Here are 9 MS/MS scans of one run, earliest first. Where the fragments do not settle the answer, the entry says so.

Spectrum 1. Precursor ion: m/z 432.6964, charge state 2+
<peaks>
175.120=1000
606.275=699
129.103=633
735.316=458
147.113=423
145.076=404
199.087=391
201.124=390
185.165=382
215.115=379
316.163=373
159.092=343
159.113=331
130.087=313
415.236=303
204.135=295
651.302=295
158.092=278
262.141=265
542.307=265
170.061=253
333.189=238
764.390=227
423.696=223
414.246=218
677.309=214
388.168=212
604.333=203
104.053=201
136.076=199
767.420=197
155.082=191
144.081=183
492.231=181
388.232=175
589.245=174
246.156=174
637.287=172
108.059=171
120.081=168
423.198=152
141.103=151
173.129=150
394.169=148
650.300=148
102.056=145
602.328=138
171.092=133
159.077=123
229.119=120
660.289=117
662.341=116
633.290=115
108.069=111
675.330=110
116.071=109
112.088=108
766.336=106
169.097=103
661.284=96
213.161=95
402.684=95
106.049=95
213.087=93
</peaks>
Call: unassigned

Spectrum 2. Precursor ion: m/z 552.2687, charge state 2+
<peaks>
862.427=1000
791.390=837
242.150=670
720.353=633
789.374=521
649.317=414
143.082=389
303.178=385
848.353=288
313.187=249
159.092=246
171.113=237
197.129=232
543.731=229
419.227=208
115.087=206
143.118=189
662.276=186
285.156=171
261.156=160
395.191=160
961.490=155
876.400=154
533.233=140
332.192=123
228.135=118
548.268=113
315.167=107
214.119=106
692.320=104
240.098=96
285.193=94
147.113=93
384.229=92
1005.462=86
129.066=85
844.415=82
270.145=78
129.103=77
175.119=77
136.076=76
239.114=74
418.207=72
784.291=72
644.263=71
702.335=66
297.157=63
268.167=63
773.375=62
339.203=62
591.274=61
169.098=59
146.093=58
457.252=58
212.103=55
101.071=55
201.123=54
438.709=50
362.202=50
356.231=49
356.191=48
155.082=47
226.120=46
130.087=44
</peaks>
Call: GGLSPTNDSGAK 90%
PTMs: none
Formula: C44H74N14O19
Organism: Gallus gallus
Order not shown by the fragments: G1-L3, N7-D8, S9-A11
Fragment ions: {"147.113": "y1+", "362.202": "y4+", "591.274": "y6+", "692.320": "y7+", "789.374": "y8+", "395.191": "y8++", "876.400": "y9+", "438.709": "y9++", "228.135": "b3+", "315.167": "b4+", "129.103": "y1-H2O+", "130.087": "y1-NH3+", "201.123": "y2-NH3+", "297.157": "b4-H2O+"}

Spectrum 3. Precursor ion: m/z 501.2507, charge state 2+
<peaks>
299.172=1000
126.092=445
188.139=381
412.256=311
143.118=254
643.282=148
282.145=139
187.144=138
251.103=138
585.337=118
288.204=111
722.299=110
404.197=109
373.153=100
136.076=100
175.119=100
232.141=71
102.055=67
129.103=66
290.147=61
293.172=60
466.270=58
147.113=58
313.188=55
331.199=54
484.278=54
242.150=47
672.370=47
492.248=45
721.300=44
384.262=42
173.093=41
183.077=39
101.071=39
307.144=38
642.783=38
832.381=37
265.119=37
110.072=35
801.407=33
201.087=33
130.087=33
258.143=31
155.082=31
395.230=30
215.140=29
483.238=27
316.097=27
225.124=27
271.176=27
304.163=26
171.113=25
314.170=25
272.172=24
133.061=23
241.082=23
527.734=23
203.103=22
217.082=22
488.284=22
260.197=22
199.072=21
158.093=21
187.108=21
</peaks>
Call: EAESPALER 80% or anything else 20%
Fragment ions: {"175.119": "y1+", "304.163": "y2+", "488.284": "y4+", "585.337": "y5+", "293.172": "y5++", "672.370": "y6+", "801.407": "y7+", "201.087": "b2+", "158.093": "y1-NH3+", "183.077": "b2-H2O+", "102.055": "a1+", "173.093": "a2+", "492.248": "prec-H2O++"}

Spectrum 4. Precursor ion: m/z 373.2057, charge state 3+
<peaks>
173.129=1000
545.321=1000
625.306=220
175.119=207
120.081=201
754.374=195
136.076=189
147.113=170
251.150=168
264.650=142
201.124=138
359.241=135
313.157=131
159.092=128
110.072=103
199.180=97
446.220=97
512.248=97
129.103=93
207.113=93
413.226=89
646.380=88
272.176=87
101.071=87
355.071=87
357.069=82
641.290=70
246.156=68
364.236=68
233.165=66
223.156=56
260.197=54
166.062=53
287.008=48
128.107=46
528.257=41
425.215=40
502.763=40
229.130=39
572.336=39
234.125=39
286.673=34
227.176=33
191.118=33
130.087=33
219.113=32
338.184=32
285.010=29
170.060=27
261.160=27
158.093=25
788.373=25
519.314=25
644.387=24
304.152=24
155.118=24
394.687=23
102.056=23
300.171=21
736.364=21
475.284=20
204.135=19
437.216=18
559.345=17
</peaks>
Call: ILHLESSYR 99%
PTMs: none
Formula: C50H80N14O15
Organism: Gallus gallus
Order not shown by the fragments: none
Fragment ions: {"175.119": "y1+", "338.184": "y2+", "425.215": "y3+", "512.248": "y4+", "641.290": "y5+", "754.374": "y6+", "446.220": "y7++", "502.763": "y8++", "227.176": "b2+", "364.236": "b3+", "158.093": "y1-NH3+", "736.364": "y6-H2O+", "437.216": "y7-H2O++", "199.180": "a2+", "102.056": "immonium E", "110.072": "immonium H", "136.076": "immonium Y"}
Apparently also in the isolation window: LFAYPDTHR [z=3] - b2+ 261.160, y3+ 413.226, y4+ 528.257, y5+ 625.306, y6+ 788.373

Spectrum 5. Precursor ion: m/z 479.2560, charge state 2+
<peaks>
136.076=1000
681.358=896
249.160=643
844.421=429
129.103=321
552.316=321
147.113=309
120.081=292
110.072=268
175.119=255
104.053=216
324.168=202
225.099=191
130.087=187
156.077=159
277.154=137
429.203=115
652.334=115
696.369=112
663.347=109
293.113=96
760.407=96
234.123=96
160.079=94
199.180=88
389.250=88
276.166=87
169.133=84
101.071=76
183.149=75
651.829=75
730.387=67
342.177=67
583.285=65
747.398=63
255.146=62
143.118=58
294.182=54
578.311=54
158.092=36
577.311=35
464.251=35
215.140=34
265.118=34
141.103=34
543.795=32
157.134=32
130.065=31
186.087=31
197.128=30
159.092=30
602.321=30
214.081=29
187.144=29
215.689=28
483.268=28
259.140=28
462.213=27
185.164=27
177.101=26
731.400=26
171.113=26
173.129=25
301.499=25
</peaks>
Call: LYEYITR 95%
PTMs: none
Formula: C45H68N10O13
Order not shown by the fragments: none
Fragment ions: {"175.119": "y1+", "276.166": "y2+", "389.250": "y3+", "552.316": "y4+", "681.358": "y5+", "844.421": "y6+", "277.154": "b2+", "158.092": "y1-NH3+", "663.347": "y5-H2O+", "259.140": "b2-H2O+", "249.160": "a2+", "187.144": "int. IT-CO", "197.128": "int. IT-H2O", "215.140": "int. IT", "265.118": "int. YE-CO", "293.113": "int. YE", "136.076": "immonium Y"}

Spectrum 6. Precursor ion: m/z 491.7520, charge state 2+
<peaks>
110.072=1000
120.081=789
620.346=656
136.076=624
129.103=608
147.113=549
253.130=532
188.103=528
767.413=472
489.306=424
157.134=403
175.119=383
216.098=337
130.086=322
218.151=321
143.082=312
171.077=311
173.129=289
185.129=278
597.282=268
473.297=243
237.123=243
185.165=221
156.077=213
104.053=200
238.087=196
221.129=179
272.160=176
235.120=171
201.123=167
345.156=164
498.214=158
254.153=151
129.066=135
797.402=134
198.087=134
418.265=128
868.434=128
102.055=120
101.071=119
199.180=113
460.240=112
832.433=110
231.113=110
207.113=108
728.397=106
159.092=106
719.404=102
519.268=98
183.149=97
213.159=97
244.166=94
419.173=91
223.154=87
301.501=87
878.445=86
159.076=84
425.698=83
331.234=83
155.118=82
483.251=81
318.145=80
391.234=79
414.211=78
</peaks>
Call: NTFMASIAK 90%
PTMs: none
Formula: C43H71N11O13S
Order not shown by the fragments: N1-T2
Fragment ions: {"147.113": "y1+", "218.151": "y2+", "331.234": "y3+", "418.265": "y4+", "489.306": "y5+", "620.346": "y6+", "767.413": "y7+", "216.098": "b2+", "129.103": "y1-H2O+", "130.086": "y1-NH3+", "201.123": "y2-NH3+", "198.087": "b2-H2O+", "345.156": "b3-H2O+", "188.103": "a2+", "272.160": "int. ASI", "104.053": "immonium M", "120.081": "immonium F"}

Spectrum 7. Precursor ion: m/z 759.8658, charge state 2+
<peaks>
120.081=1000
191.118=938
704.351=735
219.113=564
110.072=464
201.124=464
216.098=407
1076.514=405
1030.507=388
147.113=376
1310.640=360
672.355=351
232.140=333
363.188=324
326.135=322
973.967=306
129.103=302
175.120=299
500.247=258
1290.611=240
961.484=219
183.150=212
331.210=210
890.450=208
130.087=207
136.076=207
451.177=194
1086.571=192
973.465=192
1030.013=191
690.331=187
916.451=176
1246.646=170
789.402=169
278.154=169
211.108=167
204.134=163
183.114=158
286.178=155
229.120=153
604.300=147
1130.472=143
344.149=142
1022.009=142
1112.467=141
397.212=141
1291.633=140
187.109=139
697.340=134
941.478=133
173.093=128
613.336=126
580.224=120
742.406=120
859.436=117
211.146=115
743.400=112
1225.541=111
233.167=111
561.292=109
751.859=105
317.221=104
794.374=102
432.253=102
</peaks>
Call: unidentified

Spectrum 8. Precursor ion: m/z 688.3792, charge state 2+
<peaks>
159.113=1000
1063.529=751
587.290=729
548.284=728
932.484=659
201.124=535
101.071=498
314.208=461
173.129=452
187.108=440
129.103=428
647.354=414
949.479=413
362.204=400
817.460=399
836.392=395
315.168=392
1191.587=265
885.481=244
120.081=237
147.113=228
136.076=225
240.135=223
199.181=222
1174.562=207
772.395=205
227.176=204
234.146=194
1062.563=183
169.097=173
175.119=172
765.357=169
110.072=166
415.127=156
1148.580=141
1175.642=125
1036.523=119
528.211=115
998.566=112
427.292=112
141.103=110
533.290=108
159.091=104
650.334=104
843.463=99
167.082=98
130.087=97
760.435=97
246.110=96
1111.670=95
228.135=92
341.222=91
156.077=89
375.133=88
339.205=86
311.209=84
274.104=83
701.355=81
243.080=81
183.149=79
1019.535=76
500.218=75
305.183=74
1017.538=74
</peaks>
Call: TVLLLADQM(ox)ISR 75% or TVLLLADQM(ox)LSR 5% or anything else 20%
Fragment ions, assuming the first: {"175.119": "y1+", "650.334": "y5+", "765.357": "y6+", "836.392": "y7+", "949.479": "y8+", "1062.563": "y9+", "1175.642": "y10+", "201.124": "b2+", "314.208": "b3+", "427.292": "b4+", "701.355": "y6-CH4SO+", "772.395": "y7-CH4SO+", "885.481": "y8-CH4SO+", "998.566": "y9-CH4SO+", "173.129": "a2+", "101.071": "immonium Q"}
Apparently also in the isolation window: SVQMDGLVWGASK [z=2] - y1+ 147.113, b2+ 187.108, y2+ 234.146, y3+ 305.183, b3+ 315.168, y4+ 362.204, y5+ 548.284, y6+ 647.354, y7+ 760.435, y8+ 817.460, y9+ 932.484, y10+ 1063.529, y11+ 1191.587

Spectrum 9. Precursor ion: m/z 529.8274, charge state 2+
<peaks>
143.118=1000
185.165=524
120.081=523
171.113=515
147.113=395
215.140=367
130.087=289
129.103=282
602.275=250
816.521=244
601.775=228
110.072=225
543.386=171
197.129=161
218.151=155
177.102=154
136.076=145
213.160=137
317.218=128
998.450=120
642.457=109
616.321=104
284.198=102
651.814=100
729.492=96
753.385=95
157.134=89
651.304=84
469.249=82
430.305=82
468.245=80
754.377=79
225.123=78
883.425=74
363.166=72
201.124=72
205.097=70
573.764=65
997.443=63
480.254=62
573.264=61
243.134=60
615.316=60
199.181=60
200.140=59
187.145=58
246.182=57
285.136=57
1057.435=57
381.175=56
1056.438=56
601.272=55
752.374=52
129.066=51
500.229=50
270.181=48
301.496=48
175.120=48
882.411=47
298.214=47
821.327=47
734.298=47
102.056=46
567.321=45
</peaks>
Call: ELSSVLIAVK 99%
PTMs: none
Formula: C48H87N11O15
Organism: Gallus gallus
Order not shown by the fragments: E1-L2
Fragment ions: {"147.113": "y1+", "246.182": "y2+", "317.218": "y3+", "430.305": "y4+", "543.386": "y5+", "642.457": "y6+", "729.492": "y7+", "816.521": "y8+", "243.134": "b2+", "129.103": "y1-H2O+", "130.087": "y1-NH3+", "225.123": "b2-H2O+", "102.056": "a1+", "215.140": "a2+", "298.214": "int. LIA"}
Apparently also in the isolation window: AVLVGFDEHFSYAK [z=3] - b2+ 171.113, y2+ 218.151, b3+ 284.198, y4+ 468.245, y5+ 615.316, y6+ 752.374

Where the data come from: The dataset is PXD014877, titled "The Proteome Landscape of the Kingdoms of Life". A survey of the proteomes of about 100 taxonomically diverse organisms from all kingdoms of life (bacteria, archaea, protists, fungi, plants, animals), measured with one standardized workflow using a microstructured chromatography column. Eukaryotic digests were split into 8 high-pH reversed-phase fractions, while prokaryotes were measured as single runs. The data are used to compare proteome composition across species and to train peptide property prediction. The digestion used trypsin. MS2 spectra: HCD, acquired on Q Exactive.